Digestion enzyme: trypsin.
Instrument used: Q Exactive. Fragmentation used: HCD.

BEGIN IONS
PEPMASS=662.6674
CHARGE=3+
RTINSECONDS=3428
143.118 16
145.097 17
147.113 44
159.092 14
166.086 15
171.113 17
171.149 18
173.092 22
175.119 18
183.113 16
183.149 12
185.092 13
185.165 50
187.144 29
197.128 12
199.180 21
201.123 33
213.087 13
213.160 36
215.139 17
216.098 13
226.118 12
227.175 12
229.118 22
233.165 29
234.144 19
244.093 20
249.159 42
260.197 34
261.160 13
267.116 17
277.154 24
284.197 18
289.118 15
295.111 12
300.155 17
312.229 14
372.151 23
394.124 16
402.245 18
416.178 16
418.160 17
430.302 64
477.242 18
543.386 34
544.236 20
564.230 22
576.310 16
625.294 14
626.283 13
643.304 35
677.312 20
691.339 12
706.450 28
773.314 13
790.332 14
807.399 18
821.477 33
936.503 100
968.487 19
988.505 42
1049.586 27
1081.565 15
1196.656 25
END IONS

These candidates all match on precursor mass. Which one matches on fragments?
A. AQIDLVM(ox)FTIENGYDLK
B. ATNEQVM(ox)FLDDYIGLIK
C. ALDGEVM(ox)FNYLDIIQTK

Choice B, ATNEQVM(ox)FLDDYIGLIK.

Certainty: secure
Interpreted peaks: 147.113 y1, 260.197 y2, 187.144 y3 2+, 430.302 y4, 543.386 y5, 706.450 y6, 821.477 y7, 936.503 y8, 1049.586 y9, 1196.656 y10, 173.092 b2, 416.178 b4, 544.236 b5, 643.304 b6, 790.332 b7, 625.294 b6-H2O, 626.283 b6-NH3, 773.314 b7-NH3, 145.097 a2, 284.197 internal IGL, 372.151 internal NEQ, 394.124 internal DDY